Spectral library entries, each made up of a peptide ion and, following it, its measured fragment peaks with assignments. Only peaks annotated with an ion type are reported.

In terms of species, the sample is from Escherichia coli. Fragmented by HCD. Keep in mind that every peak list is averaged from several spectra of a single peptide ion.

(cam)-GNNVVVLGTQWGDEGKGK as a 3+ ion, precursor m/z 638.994
1275.63; 526 [y12]
1162.55; 820 [y11]
876.42; 999 [y8]
737.39; 560 [y14++]
690.34; 908 [y7]
687.85; 563 [y13++]
629.82; 390 [y12-H2O++ 13C]
629.31; 280 [y12-H2O++]
581.78; 381 [y11++]
518.30; 562 [y5]
442.20; 550 [b4]
389.25; 303 [y4]
343.14; 812 [b3]
326.11; 377 [b3-NH3]
313.19; 351 [NVV internal]
229.09; 862 [b2]
214.12; 315 [NV internal]
213.16; 276 [VL internal]
204.13; 432 [y2]
199.14; 587 [VV internal]
186.12; 538 [y2-H2O]
185.16; 547 [VL-CO internal]
171.15; 477 [VV-CO internal]
159.09; 466 [W immonium]
147.11; 296 [y1]
P(correct): 99%